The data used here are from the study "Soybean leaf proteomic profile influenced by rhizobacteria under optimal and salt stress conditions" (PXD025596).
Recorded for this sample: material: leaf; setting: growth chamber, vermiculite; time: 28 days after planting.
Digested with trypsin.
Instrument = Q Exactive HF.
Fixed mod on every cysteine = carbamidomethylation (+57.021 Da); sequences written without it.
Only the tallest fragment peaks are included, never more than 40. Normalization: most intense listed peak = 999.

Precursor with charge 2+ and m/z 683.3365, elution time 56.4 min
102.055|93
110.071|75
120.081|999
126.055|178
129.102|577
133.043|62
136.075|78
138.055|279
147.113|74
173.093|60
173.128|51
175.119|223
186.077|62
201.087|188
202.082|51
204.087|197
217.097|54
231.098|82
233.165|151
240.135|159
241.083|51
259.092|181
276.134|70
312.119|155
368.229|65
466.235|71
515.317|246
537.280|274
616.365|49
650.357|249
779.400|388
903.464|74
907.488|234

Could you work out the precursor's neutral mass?
Multiplying (m/z − 1.00728) by 2 gives a neutral mass of 1364.658 Da.

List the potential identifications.
EEAEKEIAQYR, probability 0.99

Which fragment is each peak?
102.055 a1 | 136.075 immonium Y | 175.119 y1 | 231.098 a2 | 241.083 b2-H2O | 259.092 b2 | 312.119 b3-H2O | 466.235 y3 | 537.280 y4 | 650.357 y5 | 779.400 y6 | 907.488 y7

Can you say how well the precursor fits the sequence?
We calculate m/z 683.3359, so the error is +0.9 ppm.